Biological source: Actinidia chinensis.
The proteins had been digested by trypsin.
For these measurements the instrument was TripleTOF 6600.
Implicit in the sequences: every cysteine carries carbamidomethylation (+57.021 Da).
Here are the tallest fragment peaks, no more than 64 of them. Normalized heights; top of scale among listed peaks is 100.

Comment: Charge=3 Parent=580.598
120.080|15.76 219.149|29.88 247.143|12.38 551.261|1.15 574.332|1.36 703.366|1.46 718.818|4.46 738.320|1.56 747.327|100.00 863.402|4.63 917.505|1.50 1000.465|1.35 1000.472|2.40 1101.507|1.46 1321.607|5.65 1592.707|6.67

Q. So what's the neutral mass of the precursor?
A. A neutral mass of 1738.772 Da follows from (m/z − 1.00728) × 3.

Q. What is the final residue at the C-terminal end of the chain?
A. The residue is arginine (R).

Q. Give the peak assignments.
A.
120.080  imm F
219.149  a(2)
247.143  b(2)
551.261  y(10)(2+)
574.332  y(6)
703.366  y(7)
718.818  y(13)(2+)
738.320  y(14)-H2O(2+)
747.327  y(14)(2+)
863.402  y(8)
1000.465  y(9)
1101.507  y(10)
1321.607  y(12)
1592.707  y(15)

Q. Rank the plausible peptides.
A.
- FVGDGYTHCEASGALR - firm